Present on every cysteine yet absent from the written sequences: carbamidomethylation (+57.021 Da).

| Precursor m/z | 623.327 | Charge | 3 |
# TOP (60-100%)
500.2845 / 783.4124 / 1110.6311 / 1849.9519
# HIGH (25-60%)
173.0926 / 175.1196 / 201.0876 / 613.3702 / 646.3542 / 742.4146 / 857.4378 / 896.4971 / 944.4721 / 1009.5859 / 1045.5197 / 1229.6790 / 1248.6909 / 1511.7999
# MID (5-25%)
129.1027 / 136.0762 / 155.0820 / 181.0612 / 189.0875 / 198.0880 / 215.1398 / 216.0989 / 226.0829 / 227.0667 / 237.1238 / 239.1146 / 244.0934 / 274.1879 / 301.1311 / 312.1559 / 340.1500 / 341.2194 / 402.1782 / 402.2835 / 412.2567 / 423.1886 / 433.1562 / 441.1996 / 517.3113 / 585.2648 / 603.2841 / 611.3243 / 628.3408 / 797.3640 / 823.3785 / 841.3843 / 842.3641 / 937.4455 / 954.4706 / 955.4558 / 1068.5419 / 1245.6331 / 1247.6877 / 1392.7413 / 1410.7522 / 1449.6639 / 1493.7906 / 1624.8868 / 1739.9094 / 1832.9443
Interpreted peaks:
y1: 175.1196
y3: 402.2835
y4: 517.3113
y5: 646.3542
y6: 783.4124
y7: 896.4971
y8: 1009.5859
y9: 1110.6311
y10: 1247.6877
y11: 1410.7522
y12: 1511.7999
y13: 1624.8868
y14: 1739.9094
b2: 244.0934
y4-17: 500.2845
y5-18: 628.3408
y10-18: 1229.6790
y11-18: 1392.7413
y12-18: 1493.7906
b2-18: 226.0829
b2-17: 227.0667
b3-17: 340.1500
b4-17: 441.1996
b5-18: 603.2841
b7-18: 841.3843
b7-17: 842.3641
b8-18: 954.4706
b8-17: 955.4558
b9-17: 1068.5419
b12-17: 1449.6639
a2: 216.0989
internal IT: 215.1398
internal HT: 239.1146
internal YH: 301.1311
internal TYH: 402.1782
Y immonium: 136.0762
Peptide: QDITYHTLLHEDVKR (very strong, 99%)
Mods: none; Chemical formula: C82H130N24O26; Share of listed intensity explained: 59%; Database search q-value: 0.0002; Measured neutral mass: 1866.959 Da; Order taken from the database: V13-K14

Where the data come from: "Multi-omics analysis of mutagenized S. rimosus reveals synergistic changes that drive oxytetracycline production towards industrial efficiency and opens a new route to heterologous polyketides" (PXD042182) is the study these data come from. Origin (species): Streptomyces rimosus subsp. rimosus. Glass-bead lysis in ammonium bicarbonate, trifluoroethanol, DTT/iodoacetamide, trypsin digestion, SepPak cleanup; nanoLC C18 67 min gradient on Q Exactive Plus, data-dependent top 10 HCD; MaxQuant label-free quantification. Recorded for this sample: material: cells. Proteins were subjected to digestion with trypsin. Fragments with a clear isotope pattern were recalculated as singly charged ions.